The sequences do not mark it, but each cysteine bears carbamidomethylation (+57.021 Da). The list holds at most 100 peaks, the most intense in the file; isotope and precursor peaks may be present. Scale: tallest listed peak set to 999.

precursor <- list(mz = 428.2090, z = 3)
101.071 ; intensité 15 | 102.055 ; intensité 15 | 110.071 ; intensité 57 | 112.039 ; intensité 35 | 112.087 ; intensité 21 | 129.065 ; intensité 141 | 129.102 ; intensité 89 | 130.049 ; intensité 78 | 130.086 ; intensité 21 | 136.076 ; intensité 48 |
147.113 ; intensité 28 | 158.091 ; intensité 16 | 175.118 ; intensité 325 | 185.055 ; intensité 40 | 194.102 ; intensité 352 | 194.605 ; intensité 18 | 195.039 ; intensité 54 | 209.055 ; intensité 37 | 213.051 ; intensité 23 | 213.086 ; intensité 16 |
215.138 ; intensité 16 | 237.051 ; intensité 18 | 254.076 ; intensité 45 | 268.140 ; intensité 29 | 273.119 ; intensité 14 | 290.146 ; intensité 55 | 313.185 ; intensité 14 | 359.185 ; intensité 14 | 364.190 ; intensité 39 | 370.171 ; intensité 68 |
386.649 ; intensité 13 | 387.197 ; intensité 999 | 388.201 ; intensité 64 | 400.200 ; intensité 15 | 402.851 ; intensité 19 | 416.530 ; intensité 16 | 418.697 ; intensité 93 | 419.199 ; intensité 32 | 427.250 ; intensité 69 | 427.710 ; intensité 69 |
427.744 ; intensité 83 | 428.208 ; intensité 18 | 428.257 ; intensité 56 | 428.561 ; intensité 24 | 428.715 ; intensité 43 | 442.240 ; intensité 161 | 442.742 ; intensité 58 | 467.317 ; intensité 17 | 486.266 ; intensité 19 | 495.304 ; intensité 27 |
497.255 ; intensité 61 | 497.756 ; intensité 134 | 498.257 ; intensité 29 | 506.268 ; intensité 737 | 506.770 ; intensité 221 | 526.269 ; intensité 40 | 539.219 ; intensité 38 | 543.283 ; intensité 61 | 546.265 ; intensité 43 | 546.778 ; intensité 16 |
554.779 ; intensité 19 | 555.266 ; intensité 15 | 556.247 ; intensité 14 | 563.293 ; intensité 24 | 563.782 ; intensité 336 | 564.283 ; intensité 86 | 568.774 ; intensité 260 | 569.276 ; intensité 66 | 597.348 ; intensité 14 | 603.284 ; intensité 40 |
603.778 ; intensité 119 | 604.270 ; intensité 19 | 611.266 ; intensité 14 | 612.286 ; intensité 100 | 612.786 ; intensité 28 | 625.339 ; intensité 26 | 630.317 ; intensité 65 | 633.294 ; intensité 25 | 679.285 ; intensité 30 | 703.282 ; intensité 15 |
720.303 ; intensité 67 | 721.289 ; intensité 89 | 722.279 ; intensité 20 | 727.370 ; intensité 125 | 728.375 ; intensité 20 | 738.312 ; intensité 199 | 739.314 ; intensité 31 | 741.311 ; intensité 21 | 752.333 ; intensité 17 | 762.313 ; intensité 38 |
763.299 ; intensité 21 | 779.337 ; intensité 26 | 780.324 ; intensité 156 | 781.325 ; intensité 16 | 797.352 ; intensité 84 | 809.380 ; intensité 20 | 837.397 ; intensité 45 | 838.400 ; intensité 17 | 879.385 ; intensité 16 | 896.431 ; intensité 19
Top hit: [Acetyl]-DNQRPSGVPDR (confidence 99%)
Modified residues: acetylation on the N-terminus
Formula: C51H83N19O20
Precursor mass error: -0.8 ppm
Share of listed intensity explained: 56%
Backbone bonds with an ion: 10 of 10
Protein: Immunoglobulin lambda variable 6-57 (IGLV6-57, P01721)
Position in protein: 71-81
Species: Homo sapiens
Observed mass: 1281.605 Da
Order not fixed by the main ion series: none
Assignments: [(387.197, "y3"), (506.268, "y9^2"), (194.102, "y3^2"), (175.118, "y1"), (506.770, "y9^2 13C"), (442.240, "y8^2"), (780.324, "b7-NH3"), (497.756, "y9-NH3^2"), (727.370, "y7"), (797.352, "b7"), (130.049, "a1"), (370.171, "y3-NH3"), (630.317, "y6"), (388.201, "y3 13C"), (543.283, "y5"), (442.742, "y8^2 13C"), (290.146, "y2"), (254.076, "b2-H2O"), (364.190, "y7^2"), (539.219, "b4-NH3"), (498.257, "y9-NH3^2 13C"), (779.337, "b7-H2O"), (563.293, "y10^2"), (112.087, "imm(R-NH3)"), (728.375, "y7 13C"), (486.266, "y4"), (554.779, "y10-NH3^2"), (428.208, "prec^3"), (194.605, "y3^2 13C"), (213.086, "int PD"), (781.325, "b7-NH3 13C"), (158.091, "y1-NH3"), (879.385, "b8-NH3"), (101.071, "imm(Q)"), (556.247, "b4"), (273.119, "y2-NH3")]

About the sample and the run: Sample origin: Homo sapiens. Peptide fragmentation: HCD.